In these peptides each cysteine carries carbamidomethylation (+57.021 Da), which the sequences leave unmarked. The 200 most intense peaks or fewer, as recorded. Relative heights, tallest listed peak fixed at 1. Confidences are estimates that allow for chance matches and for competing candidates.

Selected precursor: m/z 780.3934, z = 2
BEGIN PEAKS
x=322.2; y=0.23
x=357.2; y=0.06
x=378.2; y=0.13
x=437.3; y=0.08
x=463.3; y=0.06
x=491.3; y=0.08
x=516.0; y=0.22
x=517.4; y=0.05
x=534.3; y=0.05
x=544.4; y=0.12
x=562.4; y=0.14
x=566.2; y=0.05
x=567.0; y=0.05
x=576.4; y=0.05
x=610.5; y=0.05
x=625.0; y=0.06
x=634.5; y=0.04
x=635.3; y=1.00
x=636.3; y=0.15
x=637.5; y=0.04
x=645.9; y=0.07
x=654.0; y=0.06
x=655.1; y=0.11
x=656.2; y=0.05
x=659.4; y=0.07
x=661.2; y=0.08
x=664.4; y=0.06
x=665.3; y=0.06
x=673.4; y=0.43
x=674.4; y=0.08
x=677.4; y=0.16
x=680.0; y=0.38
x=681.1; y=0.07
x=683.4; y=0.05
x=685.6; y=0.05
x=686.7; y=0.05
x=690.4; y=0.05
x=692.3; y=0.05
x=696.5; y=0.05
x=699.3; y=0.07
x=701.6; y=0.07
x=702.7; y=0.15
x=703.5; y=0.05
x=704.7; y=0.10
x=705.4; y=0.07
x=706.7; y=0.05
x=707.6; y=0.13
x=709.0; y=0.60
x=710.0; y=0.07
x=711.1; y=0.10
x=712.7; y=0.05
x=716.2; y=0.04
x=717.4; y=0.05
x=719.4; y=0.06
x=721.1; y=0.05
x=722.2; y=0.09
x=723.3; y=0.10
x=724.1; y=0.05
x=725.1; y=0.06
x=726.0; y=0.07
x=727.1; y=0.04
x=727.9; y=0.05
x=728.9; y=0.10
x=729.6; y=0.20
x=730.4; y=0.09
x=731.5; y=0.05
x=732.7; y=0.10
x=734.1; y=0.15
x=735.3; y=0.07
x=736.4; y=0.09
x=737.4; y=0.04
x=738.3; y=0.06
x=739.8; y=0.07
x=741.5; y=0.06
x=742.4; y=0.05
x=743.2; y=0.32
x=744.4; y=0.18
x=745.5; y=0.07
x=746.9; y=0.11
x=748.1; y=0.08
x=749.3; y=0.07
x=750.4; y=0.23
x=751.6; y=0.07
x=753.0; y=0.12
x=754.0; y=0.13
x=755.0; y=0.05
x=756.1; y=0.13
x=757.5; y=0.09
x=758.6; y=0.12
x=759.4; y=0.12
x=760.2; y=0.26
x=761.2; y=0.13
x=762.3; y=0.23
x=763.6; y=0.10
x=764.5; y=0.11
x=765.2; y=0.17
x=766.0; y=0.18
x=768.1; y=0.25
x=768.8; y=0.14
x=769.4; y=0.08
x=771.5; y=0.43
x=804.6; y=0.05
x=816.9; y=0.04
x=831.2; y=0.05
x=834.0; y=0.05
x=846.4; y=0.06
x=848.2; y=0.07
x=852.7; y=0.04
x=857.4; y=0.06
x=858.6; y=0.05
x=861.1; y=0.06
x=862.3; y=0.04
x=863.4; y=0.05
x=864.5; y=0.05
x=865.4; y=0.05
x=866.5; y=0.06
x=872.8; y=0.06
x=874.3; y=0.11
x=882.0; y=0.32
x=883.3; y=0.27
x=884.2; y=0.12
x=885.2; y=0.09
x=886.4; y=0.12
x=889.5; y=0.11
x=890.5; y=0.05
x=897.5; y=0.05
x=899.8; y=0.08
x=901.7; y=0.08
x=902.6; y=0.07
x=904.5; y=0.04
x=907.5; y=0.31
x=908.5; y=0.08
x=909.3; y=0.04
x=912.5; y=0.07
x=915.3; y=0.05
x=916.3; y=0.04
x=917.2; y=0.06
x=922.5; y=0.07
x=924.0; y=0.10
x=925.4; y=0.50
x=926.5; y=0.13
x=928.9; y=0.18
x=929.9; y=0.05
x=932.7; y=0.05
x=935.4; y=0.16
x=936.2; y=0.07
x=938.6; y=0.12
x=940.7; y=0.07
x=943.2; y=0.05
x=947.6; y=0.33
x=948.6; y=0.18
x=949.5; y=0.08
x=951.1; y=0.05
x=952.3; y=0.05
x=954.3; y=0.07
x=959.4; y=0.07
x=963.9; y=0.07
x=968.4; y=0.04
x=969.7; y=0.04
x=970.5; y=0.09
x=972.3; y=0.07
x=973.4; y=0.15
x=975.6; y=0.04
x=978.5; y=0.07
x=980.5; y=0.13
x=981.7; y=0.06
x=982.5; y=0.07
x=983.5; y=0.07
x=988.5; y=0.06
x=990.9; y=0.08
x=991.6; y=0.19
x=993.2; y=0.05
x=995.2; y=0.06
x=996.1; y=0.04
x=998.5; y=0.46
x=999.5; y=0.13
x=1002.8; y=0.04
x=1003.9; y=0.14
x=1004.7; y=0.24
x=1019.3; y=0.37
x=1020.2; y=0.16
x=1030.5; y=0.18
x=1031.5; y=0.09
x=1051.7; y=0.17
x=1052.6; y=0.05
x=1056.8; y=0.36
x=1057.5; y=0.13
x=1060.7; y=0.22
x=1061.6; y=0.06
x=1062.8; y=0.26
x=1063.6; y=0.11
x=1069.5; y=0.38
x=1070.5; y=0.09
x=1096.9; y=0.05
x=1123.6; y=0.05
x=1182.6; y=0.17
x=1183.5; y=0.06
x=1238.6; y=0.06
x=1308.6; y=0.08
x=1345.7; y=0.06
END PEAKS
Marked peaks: {"635.3": "y5", "925.4": "b8", "998.5": "y8", "673.4": "y11^2", "771.5": "parent-H2O^2", "1069.5": "y9", "907.5": "b8-H2O", "883.3": "y7", "322.2": "y2", "1182.6": "y10", "677.4": "b6", "636.3": "y5 iso1", "562.4": "b5", "926.5": "b8 iso1", "999.5": "y8 iso1", "378.2": "b3", "884.2": "y7 iso1", "544.4": "b5-H2O", "1070.5": "y9 iso1", "437.3": "y3", "908.5": "b8-H2O iso1", "491.3": "b4", "659.4": "b6-H2O", "1183.5": "y10 iso1", "1238.6": "b11", "463.3": "a4", "1345.7": "y11", "1123.6": "b10", "534.3": "a5"}
Interpretation: TLYLADTFPTN(deam)FR - 95%
Modifications: deamidation on N11
Formula: C73H106N16O22
Backbone bonds with an ion: 8 of 12
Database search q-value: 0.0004
From protein: Plasma serine protease inhibitor (SERPINA5, P05154)
Organism: Homo sapiens
Measured neutral mass: 1558.772 Da
Order not fixed by the main ion series: T1-L2, T7-F8, P9-T10, F12-R13

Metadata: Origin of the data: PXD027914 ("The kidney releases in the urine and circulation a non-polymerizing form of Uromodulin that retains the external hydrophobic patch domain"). Organism: Homo sapiens. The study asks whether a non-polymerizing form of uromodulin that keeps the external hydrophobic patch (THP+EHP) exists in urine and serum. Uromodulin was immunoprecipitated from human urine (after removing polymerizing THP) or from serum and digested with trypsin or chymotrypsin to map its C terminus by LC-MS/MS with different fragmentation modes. Sample details: method: Orbitrap Fusion Lumos, trypsin digest, CID. The proteins underwent trypsin digestion. Fragmentation type: CID. Fragment m/z values are accurate only to about 0.5.